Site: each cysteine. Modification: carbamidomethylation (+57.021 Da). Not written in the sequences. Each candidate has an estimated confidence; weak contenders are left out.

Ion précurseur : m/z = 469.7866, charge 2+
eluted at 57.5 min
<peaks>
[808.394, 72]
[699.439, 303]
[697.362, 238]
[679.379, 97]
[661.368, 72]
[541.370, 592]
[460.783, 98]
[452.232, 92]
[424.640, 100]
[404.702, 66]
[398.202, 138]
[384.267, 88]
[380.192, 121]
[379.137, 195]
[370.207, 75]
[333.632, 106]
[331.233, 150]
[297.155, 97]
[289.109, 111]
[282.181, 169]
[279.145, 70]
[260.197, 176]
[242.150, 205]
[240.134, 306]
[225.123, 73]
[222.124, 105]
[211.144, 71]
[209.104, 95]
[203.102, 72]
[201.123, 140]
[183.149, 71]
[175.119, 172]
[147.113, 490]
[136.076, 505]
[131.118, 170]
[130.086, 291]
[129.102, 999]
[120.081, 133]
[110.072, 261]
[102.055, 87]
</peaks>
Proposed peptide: (pyro)-QKGTPLALK (confidence 99%)
Modifications: cyclisation to pyroglutamate on the N-terminus | Theoretical neutral mass: 937.5597 Da | Backbone bonds with an ion: 6 of 8 | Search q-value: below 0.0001 | Protein's organism: Mus musculus | Precursor neutral mass: 937.559 Da | Order not fixed by the main ion series: Q1-K2, P5-L6
Fragment annotation:
<peaks>
[808.394, 72] (?)
[699.439, 303] (y7+)
[697.362, 238] (?)
[679.379, 97] (b7+)
[661.368, 72] (b7-H2O+)
[541.370, 592] (y5+)
[460.783, 98] (parent-H2O++)
[452.232, 92] (?)
[424.640, 100] (?)
[404.702, 66] (?)
[398.202, 138] (b4+)
[384.267, 88] (?)
[380.192, 121] (b4-H2O+)
[379.137, 195] (?)
[370.207, 75] (a4+)
[333.632, 106] (?)
[331.233, 150] (y3+)
[297.155, 97] (b3+)
[289.109, 111] (?)
[282.181, 169] (int. PLA)
[279.145, 70] (b3-H2O+)
[260.197, 176] (y2+)
[242.150, 205] (?)
[240.134, 306] (b2+)
[225.123, 73] (?)
[222.124, 105] (b2-H2O+)
[211.144, 71] (int. PL)
[209.104, 95] (?)
[203.102, 72] (?)
[201.123, 140] (?)
[183.149, 71] (int. PL-CO)
[175.119, 172] (?)
[147.113, 490] (y1+)
[136.076, 505] (?)
[131.118, 170] (?)
[130.086, 291] (y1-NH3+)
[129.102, 999] (y1-H2O+)
[120.081, 133] (?)
[110.072, 261] (?)
[102.055, 87] (?)
</peaks>

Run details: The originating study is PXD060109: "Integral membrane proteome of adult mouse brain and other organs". Organism: Mus musculus. Sample conditions: genotype: wild type; material: skeletal muscle; extract: integral membrane fraction (carbonate-extracted); time: adult. Proteolytic enzyme: trypsin.